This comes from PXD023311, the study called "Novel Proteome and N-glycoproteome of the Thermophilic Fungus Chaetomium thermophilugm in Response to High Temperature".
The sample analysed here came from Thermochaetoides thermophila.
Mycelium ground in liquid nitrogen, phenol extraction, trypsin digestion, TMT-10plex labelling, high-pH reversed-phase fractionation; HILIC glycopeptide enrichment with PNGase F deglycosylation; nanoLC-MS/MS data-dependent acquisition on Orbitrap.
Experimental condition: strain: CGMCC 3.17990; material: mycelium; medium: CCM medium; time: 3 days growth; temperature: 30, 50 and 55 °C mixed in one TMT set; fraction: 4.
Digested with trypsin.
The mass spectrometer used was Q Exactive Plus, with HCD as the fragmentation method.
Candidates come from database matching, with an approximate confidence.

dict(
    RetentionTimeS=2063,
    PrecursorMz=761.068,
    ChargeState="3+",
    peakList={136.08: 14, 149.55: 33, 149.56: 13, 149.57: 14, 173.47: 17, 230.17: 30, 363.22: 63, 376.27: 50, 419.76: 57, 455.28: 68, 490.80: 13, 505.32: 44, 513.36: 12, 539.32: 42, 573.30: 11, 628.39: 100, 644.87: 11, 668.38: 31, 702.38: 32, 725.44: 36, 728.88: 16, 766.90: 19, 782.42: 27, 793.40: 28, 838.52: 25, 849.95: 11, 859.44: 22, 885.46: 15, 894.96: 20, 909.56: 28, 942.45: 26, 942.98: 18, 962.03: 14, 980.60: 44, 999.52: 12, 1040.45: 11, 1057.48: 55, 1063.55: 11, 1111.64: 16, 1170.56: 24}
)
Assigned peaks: 376.27 -> y1 +K[TMT6plex] | 505.32 -> y2 +E | 668.38 -> y3 +Y | 782.42 -> y4 +N | 942.45 -> y5 +C[Carbamidomethyl] | 1057.48 -> y6 +D | 1170.56 -> y7 +L | 513.36 -> b3 +[TMT6plex]-AIV | 628.39 -> b4 +D | 725.44 -> b5 +P | 838.52 -> b6 +L | 909.56 -> b7 +A | 980.60 -> b8 +A | 1111.64 -> b9 +M | 1040.45 -> y6-NH3 | 136.08 -> immonium Y | 230.17 -> cleaved tag
Peptide candidates:
* [TMT6plex]-AIVDPLAAMLDC[Carbamidomethyl]NYEK[TMT6plex] - 0.99
Theoretical neutral mass: 2280.1900 Da | Share of listed intensity explained: 51% | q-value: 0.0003 | Source protein: 2-dehydropantoate 2-reductase-like protein (CTHT_0013110, G0S1C5) | Position in protein: 358-373 | Species: Chaetomium thermophilum | Neutral mass: 2280.182 Da | Order taken from the database: A1-V3